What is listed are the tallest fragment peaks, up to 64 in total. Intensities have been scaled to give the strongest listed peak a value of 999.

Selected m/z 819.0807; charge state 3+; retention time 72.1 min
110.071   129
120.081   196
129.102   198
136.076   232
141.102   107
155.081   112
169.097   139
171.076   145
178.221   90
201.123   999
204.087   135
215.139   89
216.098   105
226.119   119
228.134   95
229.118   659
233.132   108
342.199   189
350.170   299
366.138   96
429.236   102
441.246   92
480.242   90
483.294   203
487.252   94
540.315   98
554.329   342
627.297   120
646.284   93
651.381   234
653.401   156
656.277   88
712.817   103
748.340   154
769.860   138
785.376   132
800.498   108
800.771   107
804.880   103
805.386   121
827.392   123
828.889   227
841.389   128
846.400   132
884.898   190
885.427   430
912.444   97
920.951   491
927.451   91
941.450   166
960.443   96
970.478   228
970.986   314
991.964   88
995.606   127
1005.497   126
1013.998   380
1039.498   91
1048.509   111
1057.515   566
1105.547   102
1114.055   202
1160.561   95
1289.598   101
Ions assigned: {"imm. H": 110.071, "PA-CO internal": 141.102, "PA internal": 169.097, "a2": 201.123, "y2-H2O": 215.139, "TN internal": 216.098, "QP internal": 226.119, "b2": 229.118, "b3": 342.199, "b4": 429.236, "y4": 483.294, "y5": 554.329, "y6": 651.381, "y13-NH3^2+": 748.340, "y14^2+": 785.376, "y15^2+": 828.889, "y16^2+": 885.427, "y17-NH3^2+": 912.444, "y17^2+": 920.951, "y18^2+": 970.478, "y18^2+ M+1": 970.986, "y19-NH3^2+": 1005.497, "y19^2+": 1013.998, "y20-H2O^2+": 1048.509, "y20^2+": 1057.515, "y21-NH3^2+": 1105.547, "y21^2+": 1114.055, "y10": 1160.561}
Top hit: DLLSSVALSGTNHEHDQPAHLTL (prob. 99%)
PTMs: none; Molecular formula: C105H167N31O37; Error: +2.6 ppm; Matched intensity: 61%; Taxon: Homo sapiens; Residues whose order the peaks leave open: D1-L2, G10-H13, E14-Q17, H20-L23

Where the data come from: The sample originates from Homo sapiens. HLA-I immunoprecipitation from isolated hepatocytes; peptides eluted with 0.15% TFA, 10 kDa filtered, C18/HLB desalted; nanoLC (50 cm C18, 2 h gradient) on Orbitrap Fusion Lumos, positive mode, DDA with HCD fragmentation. Experimental condition: extract: HLA-I bound peptides (immunoprecipitation). Digestion protocol: none (no protease). For these measurements the instrument was Orbitrap Fusion Lumos and fragmentation was done by HCD.